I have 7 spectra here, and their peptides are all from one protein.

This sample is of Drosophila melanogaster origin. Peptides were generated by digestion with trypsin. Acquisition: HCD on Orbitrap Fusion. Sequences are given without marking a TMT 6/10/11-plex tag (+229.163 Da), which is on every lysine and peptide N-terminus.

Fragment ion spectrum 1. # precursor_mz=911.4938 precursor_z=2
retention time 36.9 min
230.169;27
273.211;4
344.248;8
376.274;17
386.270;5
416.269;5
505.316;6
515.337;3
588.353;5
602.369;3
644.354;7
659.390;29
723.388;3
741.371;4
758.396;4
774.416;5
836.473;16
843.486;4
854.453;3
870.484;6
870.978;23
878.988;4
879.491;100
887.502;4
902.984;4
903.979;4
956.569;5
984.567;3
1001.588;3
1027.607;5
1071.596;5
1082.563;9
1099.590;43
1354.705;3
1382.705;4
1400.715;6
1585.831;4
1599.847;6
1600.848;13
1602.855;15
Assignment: REENLIDAM[+15.9949]EK
Posterior probability: 99%
Other possibilities: nothing close
Fragment matches:
879.491 precursor-CH4SO++
1099.590 b7
659.390 y4-CH4SO
230.169 whole tag
376.274 y1
1082.563 b7-NH3
644.354 b3
505.316 y2
956.569 a6
588.353 y3-CH4SO
386.270 b1
774.416 y5-CH4SO
1071.596 a7
741.371 b4-NH3
758.396 b4
1382.705 b10-CH4SO
902.984 precursor-NH3++
887.502 y6-CH4SO
723.388 y4
984.567 b6
854.453 b5-NH3

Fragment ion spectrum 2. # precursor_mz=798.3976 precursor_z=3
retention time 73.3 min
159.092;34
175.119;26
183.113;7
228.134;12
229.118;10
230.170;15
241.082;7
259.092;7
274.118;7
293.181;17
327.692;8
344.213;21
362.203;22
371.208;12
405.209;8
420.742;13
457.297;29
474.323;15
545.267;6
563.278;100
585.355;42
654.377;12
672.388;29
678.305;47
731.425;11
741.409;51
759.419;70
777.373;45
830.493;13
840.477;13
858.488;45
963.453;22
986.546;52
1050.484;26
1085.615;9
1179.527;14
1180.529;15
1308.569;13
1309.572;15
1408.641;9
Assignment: NLQSSVQVEESWVDGTTER
Posterior probability: 99%
Other possibilities: nothing close
Fragment matches:
563.278 y5
759.419 b5
986.546 b7
741.409 b5-H2O
678.305 y6
858.488 b6
777.373 y7
585.355 b3
159.092 immonium W
672.388 b4
457.297 b2
1050.484 y9
175.119 y1
963.453 y8
344.213 b1
230.170 whole tag
1309.572 y11 isotope
1180.529 y10 isotope
1179.527 y10
1308.569 y11
840.477 b6-H2O
830.493 a6
654.377 b4-H2O
228.134 int(VQ)
731.425 a5
229.118 int(VE)
1085.615 b8
405.209 y3
259.092 int(EE)
274.118 int(SW)
241.082 int(EE-H2O)
545.267 y5-H2O

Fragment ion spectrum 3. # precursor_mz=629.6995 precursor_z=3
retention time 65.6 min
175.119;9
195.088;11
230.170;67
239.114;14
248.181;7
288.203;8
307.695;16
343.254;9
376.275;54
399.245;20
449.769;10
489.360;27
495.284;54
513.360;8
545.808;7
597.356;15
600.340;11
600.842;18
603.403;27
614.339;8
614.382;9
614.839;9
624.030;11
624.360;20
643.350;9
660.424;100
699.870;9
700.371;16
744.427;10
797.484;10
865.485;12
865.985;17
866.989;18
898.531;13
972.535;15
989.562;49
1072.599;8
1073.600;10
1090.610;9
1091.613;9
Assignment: LRDFLDTHGNLK
Posterior probability: 99%
Other possibilities: nothing close
Fragment matches:
660.424 y4
230.170 whole tag
495.284 b6++
376.275 y1
989.562 b6
603.403 y3
489.360 y2
399.245 y5++
624.360 precursor-NH3+++ isotope
307.695 b3++
597.356 b3-NH3
972.535 b6-NH3
239.114 int(TH)
898.531 y6
195.088 int(HG)
624.030 precursor-NH3+++
744.427 b4-NH3
449.769 y6++
797.484 y5
343.254 b1
1091.613 b7 isotope
614.382 b3
614.839 b8++ isotope
699.870 b10++
1090.610 b7
614.339 b8++
1072.599 b7-H2O
545.808 b7++

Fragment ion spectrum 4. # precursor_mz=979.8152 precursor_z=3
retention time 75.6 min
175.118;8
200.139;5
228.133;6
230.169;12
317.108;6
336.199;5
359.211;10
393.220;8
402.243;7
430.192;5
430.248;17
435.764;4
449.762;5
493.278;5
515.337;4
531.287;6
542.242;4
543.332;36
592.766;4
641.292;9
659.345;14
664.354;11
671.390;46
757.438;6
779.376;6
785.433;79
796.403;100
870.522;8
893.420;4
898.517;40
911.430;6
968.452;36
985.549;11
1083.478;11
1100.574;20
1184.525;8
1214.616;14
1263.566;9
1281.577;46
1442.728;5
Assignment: EALQNISDNLDTLPTDGDHQENLR
Posterior probability: 99%
Other possibilities: nothing close
Fragment matches:
796.403 y6
785.433 b5
671.390 b4
1281.577 y11
898.517 b6
543.332 b3
968.452 y8
1100.574 b8
430.248 b2
1214.616 b9
659.345 y5
230.169 whole tag
985.549 b7
1083.478 y9
359.211 b1
1263.566 y11-H2O
641.292 y11++
870.522 a6
175.118 y1
1184.525 y10
402.243 y3
531.287 y4
779.376 y6-NH3
757.438 a5
317.108 int(SDN)
911.430 y7
228.133 int(NI)
200.139 int(NI-CO)
430.192 int(NISD)
1442.728 b11
515.337 a3
893.420 y7-H2O
592.766 y10++
542.242 y9++

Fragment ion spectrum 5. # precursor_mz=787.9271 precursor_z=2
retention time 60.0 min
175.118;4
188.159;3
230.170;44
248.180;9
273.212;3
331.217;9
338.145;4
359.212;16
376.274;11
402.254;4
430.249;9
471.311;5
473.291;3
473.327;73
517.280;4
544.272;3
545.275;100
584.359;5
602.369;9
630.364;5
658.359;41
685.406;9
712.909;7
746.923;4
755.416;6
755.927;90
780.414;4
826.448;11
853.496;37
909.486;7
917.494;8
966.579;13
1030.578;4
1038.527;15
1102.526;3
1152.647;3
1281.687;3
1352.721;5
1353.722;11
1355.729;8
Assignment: EADLPAM[+15.9949]EPK
Posterior probability: 99%
Other possibilities: nothing close
Fragment matches:
545.275 b3
755.927 precursor-CH4SO++
473.327 y2
230.170 whole tag
658.359 b4
853.496 y6-CH4SO
359.212 b1
1038.527 b8-CH4SO
966.579 y7-CH4SO
376.274 y1
826.448 b6
602.369 y3
685.406 y4-CH4SO
430.249 b2
331.217 a1
917.494 y6
909.486 b7-CH4SO
755.416 b5
630.364 a4
584.359 y3-H2O
517.280 a3
1030.578 y7
402.254 a2
1152.647 y9-CH4SO
1102.526 b8

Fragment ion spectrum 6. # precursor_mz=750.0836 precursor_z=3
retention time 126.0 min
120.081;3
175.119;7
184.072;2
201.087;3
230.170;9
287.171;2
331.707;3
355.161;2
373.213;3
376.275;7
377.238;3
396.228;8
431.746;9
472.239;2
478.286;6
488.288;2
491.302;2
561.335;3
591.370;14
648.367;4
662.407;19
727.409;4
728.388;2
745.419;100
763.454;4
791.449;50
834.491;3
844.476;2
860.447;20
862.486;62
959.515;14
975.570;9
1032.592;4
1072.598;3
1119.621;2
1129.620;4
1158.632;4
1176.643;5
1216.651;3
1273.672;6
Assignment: FTLAEAIGSGLVDPSSTVVR
Posterior probability: 99%
Other possibilities: nothing close
Fragment matches:
745.419 y7
862.486 b6
791.449 b5
860.447 y8
662.407 b4
591.370 b3
959.515 y9
230.170 whole tag
975.570 b7
175.119 y1
1273.672 y13
478.286 b2
1176.643 b10
727.409 y7-H2O
1129.620 y11
763.454 a5
1032.592 b8
648.367 y6
1158.632 b10-H2O
834.491 a6
120.081 immonium F
377.238 b1
373.213 y7++
561.335 y5
1072.598 y10
1216.651 y12
201.087 int(AE)
728.388 y7-NH3
1119.621 b9
844.476 b6-H2O
472.239 int(PSSTV)

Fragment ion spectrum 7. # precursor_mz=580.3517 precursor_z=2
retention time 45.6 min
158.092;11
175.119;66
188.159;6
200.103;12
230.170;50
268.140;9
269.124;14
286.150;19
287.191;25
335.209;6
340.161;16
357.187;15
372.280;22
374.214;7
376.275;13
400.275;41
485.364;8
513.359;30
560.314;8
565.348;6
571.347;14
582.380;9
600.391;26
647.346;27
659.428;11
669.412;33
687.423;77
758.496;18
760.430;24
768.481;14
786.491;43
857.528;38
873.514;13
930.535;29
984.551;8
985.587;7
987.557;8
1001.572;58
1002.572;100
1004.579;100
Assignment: GLISSVAQR
Posterior probability: 99%
Other possibilities: nothing close
Fragment matches:
687.423 b5
175.119 y1
230.170 whole tag
786.491 b6
400.275 b2
857.528 b7
669.412 b5-H2O
513.359 b3
647.346 y6
600.391 b4
287.191 b1
760.430 y7
372.280 a2
286.150 y2-NH3
758.496 a6
357.187 y3-NH3
768.481 b6-H2O
571.347 precursor-H2O++
873.514 y8
200.103 int(AQ)
659.428 a5
158.092 y1-NH3
582.380 b4-H2O
560.314 y5
485.364 a3
374.214 y3
985.587 b8

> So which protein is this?
Short stop, isoform H (shot, A1Z9J3).